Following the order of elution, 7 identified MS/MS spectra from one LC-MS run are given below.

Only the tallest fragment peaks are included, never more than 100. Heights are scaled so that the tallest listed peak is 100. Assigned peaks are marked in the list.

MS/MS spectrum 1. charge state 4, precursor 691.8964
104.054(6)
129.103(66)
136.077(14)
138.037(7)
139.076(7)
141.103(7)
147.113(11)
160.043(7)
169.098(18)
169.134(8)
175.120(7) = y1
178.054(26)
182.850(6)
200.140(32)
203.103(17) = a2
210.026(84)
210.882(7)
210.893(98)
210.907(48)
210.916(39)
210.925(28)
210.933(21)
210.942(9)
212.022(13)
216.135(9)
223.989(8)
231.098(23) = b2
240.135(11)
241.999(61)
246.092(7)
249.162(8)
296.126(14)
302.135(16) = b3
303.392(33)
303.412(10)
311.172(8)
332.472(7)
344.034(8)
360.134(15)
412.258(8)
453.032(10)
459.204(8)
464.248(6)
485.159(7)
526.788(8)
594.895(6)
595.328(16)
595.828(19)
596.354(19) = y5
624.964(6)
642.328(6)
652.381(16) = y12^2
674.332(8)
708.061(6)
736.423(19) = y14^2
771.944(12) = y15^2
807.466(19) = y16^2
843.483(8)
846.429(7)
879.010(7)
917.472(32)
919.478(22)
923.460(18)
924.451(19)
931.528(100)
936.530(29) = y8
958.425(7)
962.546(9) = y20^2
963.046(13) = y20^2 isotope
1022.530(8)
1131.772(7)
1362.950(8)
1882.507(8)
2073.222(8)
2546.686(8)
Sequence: TEAKPVSKPAAAAAPAPAAKPKDNPLPR
Reliability: 90%
Mods: none
Formula: C123H206N36O36
Calculated mass: 2763.5395 Da
Matched intensity: 15%
Bond coverage: 10 of 27
Precursor neutral mass: 2763.556 Da

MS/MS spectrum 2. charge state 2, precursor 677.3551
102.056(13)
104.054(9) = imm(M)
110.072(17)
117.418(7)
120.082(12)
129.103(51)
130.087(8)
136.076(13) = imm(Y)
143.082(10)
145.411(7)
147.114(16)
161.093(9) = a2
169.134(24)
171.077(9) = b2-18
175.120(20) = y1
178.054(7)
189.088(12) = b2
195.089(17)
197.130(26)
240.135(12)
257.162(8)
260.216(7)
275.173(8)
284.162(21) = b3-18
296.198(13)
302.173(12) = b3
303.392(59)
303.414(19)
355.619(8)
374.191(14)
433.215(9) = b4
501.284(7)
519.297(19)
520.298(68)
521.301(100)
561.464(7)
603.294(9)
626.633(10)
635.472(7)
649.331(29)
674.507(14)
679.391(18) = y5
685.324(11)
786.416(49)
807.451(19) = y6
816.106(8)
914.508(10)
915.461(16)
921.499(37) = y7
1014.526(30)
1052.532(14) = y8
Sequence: TSLMNQYVNKR
Reliability: 99%
Mods: none
Formula: C57H96N18O18S
Calculated mass: 1352.6871 Da
Matched intensity: 21%
Bond coverage: 6 of 10
Precursor neutral mass: 1352.696 Da

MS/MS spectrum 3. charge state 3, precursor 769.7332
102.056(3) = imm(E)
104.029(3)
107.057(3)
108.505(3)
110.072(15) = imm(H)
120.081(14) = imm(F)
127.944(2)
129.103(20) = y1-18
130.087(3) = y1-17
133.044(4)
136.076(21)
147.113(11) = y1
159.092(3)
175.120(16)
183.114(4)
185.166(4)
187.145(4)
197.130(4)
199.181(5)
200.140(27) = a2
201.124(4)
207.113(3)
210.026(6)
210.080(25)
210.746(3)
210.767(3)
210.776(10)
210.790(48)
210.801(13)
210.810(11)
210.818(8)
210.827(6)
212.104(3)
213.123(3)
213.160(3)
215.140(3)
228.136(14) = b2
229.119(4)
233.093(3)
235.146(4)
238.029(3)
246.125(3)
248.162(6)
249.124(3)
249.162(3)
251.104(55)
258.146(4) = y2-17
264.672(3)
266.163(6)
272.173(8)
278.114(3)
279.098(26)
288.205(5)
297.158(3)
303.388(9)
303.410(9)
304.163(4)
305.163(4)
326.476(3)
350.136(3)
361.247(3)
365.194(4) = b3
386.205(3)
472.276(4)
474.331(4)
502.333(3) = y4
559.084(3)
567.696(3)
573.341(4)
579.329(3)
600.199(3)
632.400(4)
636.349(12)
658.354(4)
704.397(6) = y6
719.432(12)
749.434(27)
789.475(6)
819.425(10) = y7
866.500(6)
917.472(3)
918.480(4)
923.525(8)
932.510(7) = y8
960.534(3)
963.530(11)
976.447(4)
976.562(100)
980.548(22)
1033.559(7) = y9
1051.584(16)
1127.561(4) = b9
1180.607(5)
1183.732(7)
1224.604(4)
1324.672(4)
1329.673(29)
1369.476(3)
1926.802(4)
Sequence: LNHKPFNFEFTIDSDKVQK
Reliability: 99%
Mods: none
Formula: C106H159N27O31
Calculated mass: 2306.1695 Da
Matched intensity: 17%
Bond coverage: 9 of 18
Precursor neutral mass: 2306.178 Da

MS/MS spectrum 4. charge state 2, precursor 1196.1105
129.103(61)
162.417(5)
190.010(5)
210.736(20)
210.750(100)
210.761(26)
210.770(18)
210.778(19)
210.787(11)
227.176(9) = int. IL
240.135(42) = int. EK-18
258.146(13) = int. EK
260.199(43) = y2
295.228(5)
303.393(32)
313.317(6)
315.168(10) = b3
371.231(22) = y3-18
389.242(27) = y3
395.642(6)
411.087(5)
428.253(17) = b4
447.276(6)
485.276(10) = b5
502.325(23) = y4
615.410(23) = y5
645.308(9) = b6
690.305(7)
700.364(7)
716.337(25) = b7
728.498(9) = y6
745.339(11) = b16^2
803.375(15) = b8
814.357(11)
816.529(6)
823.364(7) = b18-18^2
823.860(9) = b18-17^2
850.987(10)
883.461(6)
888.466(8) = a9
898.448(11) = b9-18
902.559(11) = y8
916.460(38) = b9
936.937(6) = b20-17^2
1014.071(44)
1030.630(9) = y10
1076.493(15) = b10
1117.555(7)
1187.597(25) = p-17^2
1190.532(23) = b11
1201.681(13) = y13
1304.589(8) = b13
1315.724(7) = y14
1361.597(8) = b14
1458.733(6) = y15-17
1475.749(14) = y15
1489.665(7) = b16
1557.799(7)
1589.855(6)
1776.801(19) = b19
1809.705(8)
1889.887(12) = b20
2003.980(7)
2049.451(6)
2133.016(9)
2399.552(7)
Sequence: KGELGC(cam)ASIC(cam)NGGGGASSILIEKL
Reliability: 99%
Mods: carbamidomethylation on C6 and carbamidomethylation on C10
Formula: C99H171N29O35S2
Calculated mass: 2390.1934 Da
Matched intensity: 54%
Bond coverage: 17 of 23
Precursor neutral mass: 2390.206 Da

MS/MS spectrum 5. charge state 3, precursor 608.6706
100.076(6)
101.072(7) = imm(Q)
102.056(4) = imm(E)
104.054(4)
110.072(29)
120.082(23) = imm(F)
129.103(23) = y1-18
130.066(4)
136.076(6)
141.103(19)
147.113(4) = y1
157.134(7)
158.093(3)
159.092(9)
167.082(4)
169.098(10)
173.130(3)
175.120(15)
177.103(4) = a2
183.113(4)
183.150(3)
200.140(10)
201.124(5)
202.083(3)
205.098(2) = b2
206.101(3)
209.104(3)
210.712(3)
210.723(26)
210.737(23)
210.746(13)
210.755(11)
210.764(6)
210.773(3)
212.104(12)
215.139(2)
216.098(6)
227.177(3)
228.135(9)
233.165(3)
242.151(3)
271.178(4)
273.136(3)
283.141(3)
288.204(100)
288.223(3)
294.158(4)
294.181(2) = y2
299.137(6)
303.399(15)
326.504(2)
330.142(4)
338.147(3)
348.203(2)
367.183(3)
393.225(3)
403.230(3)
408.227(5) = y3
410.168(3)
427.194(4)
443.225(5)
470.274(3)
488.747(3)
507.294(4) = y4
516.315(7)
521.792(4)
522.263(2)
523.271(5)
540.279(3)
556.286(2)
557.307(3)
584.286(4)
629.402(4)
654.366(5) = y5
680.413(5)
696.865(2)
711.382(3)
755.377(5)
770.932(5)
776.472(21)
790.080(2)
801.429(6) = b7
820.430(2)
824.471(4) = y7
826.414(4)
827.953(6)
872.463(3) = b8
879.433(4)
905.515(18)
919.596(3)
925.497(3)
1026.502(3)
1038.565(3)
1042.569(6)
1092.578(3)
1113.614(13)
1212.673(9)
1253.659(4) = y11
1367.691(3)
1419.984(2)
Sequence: GFLRPETAQGIFVNFK
Reliability: 90%
Mods: none
Formula: C86H130N22O22
Calculated mass: 1822.9730 Da
Matched intensity: 14%
Bond coverage: 10 of 15
Precursor neutral mass: 1822.990 Da
Probable co-eluting peptide: APNSQLVAHEFILDIR (3+, m/z 608.33): b2 169.098, y1 175.120, b3 283.141, y2 288.204, y3 403.230, y4 516.315, y5 629.402, y6 776.472, y7 905.515, y8 1042.569, y9 1113.614, y10 1212.673

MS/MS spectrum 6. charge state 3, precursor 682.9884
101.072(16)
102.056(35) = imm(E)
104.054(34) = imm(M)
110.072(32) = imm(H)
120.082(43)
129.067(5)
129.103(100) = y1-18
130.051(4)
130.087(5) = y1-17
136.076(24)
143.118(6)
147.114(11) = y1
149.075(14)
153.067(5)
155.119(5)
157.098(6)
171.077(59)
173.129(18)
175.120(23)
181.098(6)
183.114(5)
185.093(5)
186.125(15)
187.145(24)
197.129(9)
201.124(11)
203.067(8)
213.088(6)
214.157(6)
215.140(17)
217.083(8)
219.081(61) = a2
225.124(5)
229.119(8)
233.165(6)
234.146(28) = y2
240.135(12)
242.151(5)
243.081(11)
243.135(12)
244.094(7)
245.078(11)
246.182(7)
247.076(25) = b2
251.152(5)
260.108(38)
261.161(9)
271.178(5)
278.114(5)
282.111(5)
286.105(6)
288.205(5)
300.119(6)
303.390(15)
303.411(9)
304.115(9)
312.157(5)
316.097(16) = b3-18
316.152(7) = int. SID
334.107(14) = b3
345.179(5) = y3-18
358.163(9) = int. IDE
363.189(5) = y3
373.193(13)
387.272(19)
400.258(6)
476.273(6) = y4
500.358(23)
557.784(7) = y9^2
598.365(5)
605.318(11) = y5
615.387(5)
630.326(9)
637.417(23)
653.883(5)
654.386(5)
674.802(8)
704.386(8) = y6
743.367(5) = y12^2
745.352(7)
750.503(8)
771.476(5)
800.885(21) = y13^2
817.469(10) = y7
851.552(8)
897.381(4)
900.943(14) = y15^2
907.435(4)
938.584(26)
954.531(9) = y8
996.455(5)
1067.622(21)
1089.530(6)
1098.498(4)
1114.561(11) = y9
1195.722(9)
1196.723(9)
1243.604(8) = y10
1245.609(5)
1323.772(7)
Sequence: DMSIDELEC(cam)HLVELESK
Reliability: 99%
Mods: carbamidomethylation on C9
Formula: C85H139N21O33S2
Calculated mass: 2045.9286 Da
Matched intensity: 38%
Bond coverage: 14 of 16
Precursor neutral mass: 2045.943 Da

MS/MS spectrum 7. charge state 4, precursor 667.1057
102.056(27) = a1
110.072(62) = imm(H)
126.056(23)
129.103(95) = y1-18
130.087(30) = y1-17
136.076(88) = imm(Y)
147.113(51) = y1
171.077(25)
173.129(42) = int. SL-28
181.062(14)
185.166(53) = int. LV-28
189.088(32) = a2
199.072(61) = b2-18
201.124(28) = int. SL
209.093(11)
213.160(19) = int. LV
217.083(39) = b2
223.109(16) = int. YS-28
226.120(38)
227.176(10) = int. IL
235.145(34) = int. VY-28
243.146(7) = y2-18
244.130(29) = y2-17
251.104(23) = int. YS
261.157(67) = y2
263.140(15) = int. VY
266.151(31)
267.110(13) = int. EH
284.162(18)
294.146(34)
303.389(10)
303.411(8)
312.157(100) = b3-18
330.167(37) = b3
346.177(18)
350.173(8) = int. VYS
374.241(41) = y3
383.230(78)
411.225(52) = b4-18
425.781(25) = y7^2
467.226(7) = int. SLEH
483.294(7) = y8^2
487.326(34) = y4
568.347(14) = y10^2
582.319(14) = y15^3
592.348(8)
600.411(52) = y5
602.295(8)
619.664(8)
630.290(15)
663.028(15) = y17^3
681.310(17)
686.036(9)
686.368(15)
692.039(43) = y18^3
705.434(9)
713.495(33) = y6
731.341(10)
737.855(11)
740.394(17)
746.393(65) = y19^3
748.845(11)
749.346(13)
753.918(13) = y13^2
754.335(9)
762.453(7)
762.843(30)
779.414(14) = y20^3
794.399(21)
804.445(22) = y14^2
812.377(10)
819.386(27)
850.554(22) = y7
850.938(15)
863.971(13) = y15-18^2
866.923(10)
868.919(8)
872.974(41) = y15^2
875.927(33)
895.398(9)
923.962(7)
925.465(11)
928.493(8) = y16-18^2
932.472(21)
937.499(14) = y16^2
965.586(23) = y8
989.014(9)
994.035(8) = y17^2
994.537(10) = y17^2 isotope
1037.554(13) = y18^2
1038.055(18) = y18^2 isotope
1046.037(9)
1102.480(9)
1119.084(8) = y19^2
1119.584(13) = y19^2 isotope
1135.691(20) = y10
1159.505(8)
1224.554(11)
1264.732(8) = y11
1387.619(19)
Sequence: ESLVYSLEHTNQEGLDHILLLNK
Reliability: 99%
Mods: none
Formula: C118H189N31O39
Calculated mass: 2664.3759 Da
Matched intensity: 69%
Bond coverage: 19 of 22
Precursor neutral mass: 2664.394 Da

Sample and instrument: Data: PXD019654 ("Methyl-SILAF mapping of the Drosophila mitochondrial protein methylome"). Source species: Drosophila melanogaster. The study maps mitochondrial protein methylation in Drosophila larvae using stable isotope labelling of amino acids in flies (methyl-SILAF) on holidic food. These runs appear to test whether folate species contribute methyl groups to proteins: larvae were fed heavy-labelled serine and total lysates were compared with a background run. Protein cleavage by trypsin. The method of fragmentation was HCD.